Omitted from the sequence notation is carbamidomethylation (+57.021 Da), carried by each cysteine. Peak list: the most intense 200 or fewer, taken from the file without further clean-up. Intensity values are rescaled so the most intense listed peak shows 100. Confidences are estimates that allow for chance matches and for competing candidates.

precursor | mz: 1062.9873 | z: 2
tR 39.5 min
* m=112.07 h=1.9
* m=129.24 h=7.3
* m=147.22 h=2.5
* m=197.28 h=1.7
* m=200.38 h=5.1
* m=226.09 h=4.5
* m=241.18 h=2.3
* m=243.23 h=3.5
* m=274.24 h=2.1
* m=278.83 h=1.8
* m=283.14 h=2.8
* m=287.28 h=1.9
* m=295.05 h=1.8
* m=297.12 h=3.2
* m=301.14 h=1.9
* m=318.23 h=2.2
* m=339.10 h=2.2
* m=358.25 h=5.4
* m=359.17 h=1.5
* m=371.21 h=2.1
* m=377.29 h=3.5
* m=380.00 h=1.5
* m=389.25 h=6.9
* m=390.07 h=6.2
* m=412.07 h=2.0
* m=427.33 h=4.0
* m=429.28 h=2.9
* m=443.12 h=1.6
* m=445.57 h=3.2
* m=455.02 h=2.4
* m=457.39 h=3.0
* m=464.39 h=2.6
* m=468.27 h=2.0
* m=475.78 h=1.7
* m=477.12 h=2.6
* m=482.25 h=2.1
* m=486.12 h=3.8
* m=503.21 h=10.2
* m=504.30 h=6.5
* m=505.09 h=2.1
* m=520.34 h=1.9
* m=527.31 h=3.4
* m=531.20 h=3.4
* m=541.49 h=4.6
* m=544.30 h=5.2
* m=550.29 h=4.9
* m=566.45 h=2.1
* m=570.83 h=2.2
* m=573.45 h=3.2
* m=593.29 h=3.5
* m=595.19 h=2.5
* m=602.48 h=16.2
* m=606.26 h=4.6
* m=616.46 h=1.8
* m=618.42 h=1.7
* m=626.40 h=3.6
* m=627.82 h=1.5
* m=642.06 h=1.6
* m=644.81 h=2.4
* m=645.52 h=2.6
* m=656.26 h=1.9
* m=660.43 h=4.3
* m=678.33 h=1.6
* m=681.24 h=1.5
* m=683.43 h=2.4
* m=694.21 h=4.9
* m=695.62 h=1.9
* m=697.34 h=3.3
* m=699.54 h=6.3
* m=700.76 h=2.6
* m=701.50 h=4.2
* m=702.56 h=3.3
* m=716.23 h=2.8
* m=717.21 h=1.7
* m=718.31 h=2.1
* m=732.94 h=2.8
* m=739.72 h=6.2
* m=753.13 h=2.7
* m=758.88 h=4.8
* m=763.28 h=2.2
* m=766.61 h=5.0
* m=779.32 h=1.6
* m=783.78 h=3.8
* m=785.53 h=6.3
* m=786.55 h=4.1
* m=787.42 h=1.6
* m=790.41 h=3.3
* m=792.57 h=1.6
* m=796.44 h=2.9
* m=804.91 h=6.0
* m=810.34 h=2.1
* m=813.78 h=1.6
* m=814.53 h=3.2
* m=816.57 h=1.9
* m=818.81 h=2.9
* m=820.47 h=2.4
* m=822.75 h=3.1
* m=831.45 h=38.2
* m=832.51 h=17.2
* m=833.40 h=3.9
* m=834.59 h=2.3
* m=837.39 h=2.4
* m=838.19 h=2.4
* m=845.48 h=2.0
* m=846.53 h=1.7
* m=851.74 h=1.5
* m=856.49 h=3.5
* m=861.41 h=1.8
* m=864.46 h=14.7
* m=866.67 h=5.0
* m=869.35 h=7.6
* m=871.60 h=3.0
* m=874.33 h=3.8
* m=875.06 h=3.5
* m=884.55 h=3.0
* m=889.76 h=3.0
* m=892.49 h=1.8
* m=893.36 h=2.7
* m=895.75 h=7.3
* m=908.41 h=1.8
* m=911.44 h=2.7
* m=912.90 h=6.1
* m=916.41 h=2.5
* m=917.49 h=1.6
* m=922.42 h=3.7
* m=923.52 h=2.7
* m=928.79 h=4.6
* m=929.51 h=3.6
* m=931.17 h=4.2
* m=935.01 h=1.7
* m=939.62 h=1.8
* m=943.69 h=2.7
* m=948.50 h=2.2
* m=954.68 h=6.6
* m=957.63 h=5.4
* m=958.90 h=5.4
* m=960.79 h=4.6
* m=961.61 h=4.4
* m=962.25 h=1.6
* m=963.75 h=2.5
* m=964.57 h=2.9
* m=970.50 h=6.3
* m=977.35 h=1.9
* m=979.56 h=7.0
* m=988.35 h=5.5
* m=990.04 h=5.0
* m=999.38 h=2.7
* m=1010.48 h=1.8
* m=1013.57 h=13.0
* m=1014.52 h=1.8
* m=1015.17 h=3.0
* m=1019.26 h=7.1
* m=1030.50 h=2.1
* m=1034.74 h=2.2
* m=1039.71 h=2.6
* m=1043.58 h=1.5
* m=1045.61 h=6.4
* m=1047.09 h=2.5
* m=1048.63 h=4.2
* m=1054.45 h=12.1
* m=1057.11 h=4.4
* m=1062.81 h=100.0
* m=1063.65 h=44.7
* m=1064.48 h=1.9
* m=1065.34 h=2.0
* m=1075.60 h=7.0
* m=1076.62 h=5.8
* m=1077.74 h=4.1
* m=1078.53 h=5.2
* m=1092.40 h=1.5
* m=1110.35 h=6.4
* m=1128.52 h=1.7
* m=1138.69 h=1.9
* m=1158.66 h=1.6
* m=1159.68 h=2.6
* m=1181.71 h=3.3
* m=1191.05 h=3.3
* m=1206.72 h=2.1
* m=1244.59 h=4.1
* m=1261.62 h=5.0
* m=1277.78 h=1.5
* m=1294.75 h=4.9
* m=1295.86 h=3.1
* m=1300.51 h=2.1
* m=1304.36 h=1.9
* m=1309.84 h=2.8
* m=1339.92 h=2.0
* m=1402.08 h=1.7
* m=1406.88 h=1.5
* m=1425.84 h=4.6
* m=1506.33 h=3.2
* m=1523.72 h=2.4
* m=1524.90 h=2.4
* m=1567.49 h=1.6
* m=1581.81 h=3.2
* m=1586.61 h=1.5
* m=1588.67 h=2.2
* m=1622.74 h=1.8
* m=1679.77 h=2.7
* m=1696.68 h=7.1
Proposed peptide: VSNKDGDDSEVDYVVNAGNK, probability 0.99
Modifications: none
Formula: C87H137N25O37
Calculated mass: 2123.9607 Da
Peak annotations: 147.22 y1+ +K, 318.23 y3+ +GN, 389.25 y4+ +A, 503.21 y5+ +N, 602.48 y6+ +V, 701.50 y7+ +V, 864.46 y8+ +Y, 979.56 y9+ +D, 1078.53 y10+ +V, 1294.75 y12+ +SE, 1581.81 y15+ +GDD, 1696.68 y16+ +D, 1013.57 y19++ +SNK, 429.28 b4+, 544.30 b5+ +D, 716.23 b7+ +GD, 831.45 b8+ +D, 1261.62 b12+, 1523.72 b14+ +YV, 1622.74 b15+ +V, 243.23 y2-H2O+, 371.21 y4-H2O+, 683.43 y7-H2O+, 1679.77 y16-NH3+, 283.14 b3-H2O+, 527.31 b5-NH3+, 1030.50 b10-NH3+, 1128.52 b11-H2O+, 1244.59 b12-NH3+, 1054.45 parent-H2O++, 717.21 b7+ M+1, 832.51 b8+ M+1, 1295.86 y12+ M+1

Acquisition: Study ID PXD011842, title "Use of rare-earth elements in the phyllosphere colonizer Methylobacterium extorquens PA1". The sample is from Methylorubrum extorquens PA1. Sample conditions: strain: PA1; material: bacterial cells. Proteolytic enzyme: trypsin. Instrument = Orbitrap Fusion; fragmentation = HCD. Fragment masses are of low resolution, good to about 0.5 m/z.